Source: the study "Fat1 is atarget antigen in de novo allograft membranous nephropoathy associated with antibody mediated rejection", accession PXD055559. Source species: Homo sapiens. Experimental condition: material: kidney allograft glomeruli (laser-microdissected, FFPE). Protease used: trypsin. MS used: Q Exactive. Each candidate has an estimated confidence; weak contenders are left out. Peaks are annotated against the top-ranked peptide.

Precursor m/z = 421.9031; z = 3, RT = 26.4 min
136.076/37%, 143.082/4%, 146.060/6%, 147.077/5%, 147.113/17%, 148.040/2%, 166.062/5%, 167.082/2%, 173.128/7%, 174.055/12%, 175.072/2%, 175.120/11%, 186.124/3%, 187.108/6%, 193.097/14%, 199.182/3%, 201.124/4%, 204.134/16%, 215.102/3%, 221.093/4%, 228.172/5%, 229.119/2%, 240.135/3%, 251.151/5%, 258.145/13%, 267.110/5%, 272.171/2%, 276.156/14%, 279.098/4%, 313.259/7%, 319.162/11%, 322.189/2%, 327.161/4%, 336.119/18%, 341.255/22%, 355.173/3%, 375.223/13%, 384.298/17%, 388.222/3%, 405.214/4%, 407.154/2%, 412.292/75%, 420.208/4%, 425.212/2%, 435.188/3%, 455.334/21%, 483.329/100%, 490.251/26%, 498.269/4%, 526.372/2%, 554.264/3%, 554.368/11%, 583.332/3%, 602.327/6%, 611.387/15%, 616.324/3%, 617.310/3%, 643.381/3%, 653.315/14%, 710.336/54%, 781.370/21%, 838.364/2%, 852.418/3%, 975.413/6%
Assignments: y1 +K (147.113); y2 +E (276.156); y3 +V (375.223); y4 +D (490.251); y5 +Y (653.315); y5++ (327.161); y6 +G (710.336); y7 +A (781.370); y8 +A (852.418); b2 +K[Dimethyl]A (228.172); b3 +L (341.255); b4 +A (412.292); b5 +A (483.329); b6 +A (554.368); b7 +G (611.387); y2-H2O (258.145); a3 (313.259); a4 (384.298); a5 (455.334); a6 (526.372); AA internal (143.082); DV-CO internal (187.108); GY-CO internal (193.097); VE-CO internal (201.124); DV internal (215.102); GY internal (221.093); VE internal (229.119); YD internal (279.098); GYD internal (336.119); AGYD internal (407.154); GYDV internal (435.188); imm Y (136.076)
Interpretation: K[Dimethyl]ALAAAGYDVEK, good
PTMs: dimethylation on K1
Formula: C57H94N14O18
Mass error: +0.3 ppm
Bonds covered: 10 of 11
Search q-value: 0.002
Observed mass: 1262.687 Da
Order not fixed by the main ion series: K1-A2